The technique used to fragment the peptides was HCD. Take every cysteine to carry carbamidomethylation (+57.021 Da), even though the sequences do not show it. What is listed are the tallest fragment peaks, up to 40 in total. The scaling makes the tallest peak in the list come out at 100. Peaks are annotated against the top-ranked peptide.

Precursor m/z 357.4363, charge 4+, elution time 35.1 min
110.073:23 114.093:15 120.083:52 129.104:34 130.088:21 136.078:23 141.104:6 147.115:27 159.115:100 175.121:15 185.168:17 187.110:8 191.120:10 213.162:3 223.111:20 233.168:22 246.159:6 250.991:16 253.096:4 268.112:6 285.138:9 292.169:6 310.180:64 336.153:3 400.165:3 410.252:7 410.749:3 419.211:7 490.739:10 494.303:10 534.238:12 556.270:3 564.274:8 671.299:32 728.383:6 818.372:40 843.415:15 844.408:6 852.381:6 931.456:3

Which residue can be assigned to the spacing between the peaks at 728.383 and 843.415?
Measured gap 115.032 versus residue mass 115.027: a match to aspartate (D).

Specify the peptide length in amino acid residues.
Peptide length = 11 residues.

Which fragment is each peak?
147.115 -> y(1) | 310.180 -> y(2) | 728.383 -> y(5) | 843.415 -> y(6) | 490.739 -> y(7)^2 | 564.274 -> y(8)^2 | 187.110 -> b(2) | 129.104 -> y(1)-H2O | 130.088 -> y(1)-NH3 | 292.169 -> y(2)-H2O | 159.115 -> a(2) | 185.168 -> VI-CO internal | 213.162 -> VI internal | 253.096 -> HD internal | 285.138 -> FH internal | 400.165 -> FHD internal | 419.211 -> DRF internal | 534.238 -> DRFD internal | 556.270 -> FHDR internal | 110.073 -> imm(H) | 120.083 -> imm(F) | 136.078 -> imm(Y)

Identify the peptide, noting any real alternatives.
1. SVIFHDRFDYK [secure]

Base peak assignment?
The peak at m/z 159.115 comes from a(2), that is, the first 2 residues (SV), charge 1+, minus CO.